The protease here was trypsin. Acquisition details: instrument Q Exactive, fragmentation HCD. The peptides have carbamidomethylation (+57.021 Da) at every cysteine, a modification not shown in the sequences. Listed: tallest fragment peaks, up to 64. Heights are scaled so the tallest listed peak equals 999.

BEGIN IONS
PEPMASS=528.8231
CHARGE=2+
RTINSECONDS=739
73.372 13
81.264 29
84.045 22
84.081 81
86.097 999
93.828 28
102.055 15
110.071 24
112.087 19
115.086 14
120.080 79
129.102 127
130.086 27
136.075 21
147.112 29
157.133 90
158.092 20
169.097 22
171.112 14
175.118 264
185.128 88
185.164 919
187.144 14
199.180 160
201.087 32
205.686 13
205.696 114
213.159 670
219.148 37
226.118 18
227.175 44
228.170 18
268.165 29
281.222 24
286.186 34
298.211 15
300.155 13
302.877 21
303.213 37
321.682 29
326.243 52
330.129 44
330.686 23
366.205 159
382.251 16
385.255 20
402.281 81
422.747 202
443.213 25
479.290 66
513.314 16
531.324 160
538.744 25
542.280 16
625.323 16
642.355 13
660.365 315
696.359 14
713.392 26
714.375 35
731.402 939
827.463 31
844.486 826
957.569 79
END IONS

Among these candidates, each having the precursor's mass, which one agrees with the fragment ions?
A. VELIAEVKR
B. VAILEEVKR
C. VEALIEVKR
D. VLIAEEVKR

(D)

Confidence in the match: near certain, 99%
Interpreted peaks: 175.12 y1 | 303.21 y2 | 402.28 y3 | 531.32 y4 | 660.37 y5 | 330.69 y5^2 | 731.40 y6 | 366.21 y6^2 | 844.49 y7 | 422.75 y7^2 | 957.57 y8 | 479.29 y8^2 | 213.16 b2 | 326.24 b3 | 158.09 y1-NH3 | 286.19 y2-NH3 | 385.26 y3-NH3 | 513.31 y4-H2O | 642.36 y5-H2O | 321.68 y5-H2O^2 | 713.39 y6-H2O | 714.38 y6-NH3 | 827.46 y7-NH3 | 185.16 a2 | 157.13 internal-IA-CO | 185.13 internal-IA | 199.18 internal-LI-CO | 201.09 internal-AE | 227.18 internal-LI | 228.17 internal-VK | 298.21 internal-LIA | 330.13 internal-AEE | 443.21 internal-IAEE | 84.05 immonium E-H2O | 84.08 immonium K-NH3 | 86.10 immonium L/I | 102.06 immonium E | 112.09 immonium R-NH3